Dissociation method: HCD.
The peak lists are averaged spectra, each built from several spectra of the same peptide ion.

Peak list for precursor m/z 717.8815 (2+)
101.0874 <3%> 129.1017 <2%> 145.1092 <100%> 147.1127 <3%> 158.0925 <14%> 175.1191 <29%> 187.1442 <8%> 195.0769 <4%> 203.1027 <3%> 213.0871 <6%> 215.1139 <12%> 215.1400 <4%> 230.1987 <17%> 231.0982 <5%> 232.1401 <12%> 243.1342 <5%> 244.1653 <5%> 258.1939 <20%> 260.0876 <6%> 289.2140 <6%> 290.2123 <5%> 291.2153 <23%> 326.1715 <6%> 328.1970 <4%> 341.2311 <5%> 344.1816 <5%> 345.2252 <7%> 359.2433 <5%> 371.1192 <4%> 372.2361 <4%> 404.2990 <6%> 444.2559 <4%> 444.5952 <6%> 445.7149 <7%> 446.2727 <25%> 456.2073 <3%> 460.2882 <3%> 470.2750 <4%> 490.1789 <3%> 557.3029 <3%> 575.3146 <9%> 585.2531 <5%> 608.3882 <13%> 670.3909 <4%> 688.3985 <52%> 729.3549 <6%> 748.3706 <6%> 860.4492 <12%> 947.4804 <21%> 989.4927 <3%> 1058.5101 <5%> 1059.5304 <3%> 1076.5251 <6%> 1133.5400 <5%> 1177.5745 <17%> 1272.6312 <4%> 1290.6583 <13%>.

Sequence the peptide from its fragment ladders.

Precursor record: m/z 717.8815 | charge 2+ | neutral mass 1433.748 Da.

y series | from C-terminus | start H2O + H+ (19.018):
y1 175.1191: +156.1013 = R
y2 232.1401: +57.0210 = G
y3 345.2252: +113.0851 = L/I
y4 446.2727: +101.0475 = T
y6 688.3985: +242.1258 = a gap consistent with E + L/I
y? 947.4804: +259.0819 = a gap consistent with M + Q
y? 1076.5251: +129.0447 = E
y? 1177.5745: +101.0494 = T
Last y ion to MH+: 257.18 = L/I with the terminal +144.10

b series | from N-terminus | start H+ (1.007):
b1 258.1939: +257.1866 = L/I with the terminal +144.10
b2 359.2433: +101.0494 = T
b4 575.3146: +216.0713 = a gap consistent with D + T, or E + S
b? 860.4492: +285.1346 = a gap consistent with E + R, or V + W
b? 989.4927: +129.0435 = E

Given the precursor mass, the b ion at 575.3146 and the y ion at 947.4804 break bonds that are 87.03 apart: S
Given the precursor mass, the b ion at 575.3146 and the y ion at 688.3985 break bonds that are 172.05 apart: a gap consistent with D + G
Given the precursor mass, the b ion at 860.4492 and the y ion at 688.3985 break bonds that are 113.08 apart: L/I

Putting the steps together: (+144.10)-LTES[172.05]LETLGR. This is not a full sequence. L is written for L/I.

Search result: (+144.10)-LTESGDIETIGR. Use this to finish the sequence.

GD accounts for the 172.05 gap (calc. 172.048).
The peptide's calculated mass is 1433.748 Da.

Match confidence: 99%
Annotated peaks: tag ion (145.11) | y(1)-17 (158.09) | y(1) (175.12) | int. TI-28 (187.14) | int. TE-28 (203.10) | int. TE-18 (213.09) | y(2)-17 (215.11) | int. TI (215.14) | a(1) (230.20) | int. TE (231.10) | y(2) (232.14) | int. IE (243.13) | b(1) (258.19) | int. SGD (260.09) | int. IET-18 (326.17) | y(3)-17 (328.20) | b(2)-18 (341.23) | int. IET (344.18) | y(3) (345.23) | b(2) (359.24) | y(4) (446.27) | a(3) (460.29) | b(3)-18 (470.28) | b(4)-18 (557.30) | b(4) (575.31) | y(6)-18 (670.39) | y(6) (688.40) | b(6)-18 (729.35) | b(7) (860.45) | y(9) (947.48) | b(8) (989.49) | y(10)-18 (1058.51) | y(10)-18 isotope (1059.53) | y(10) (1076.53) | y(11) (1177.57)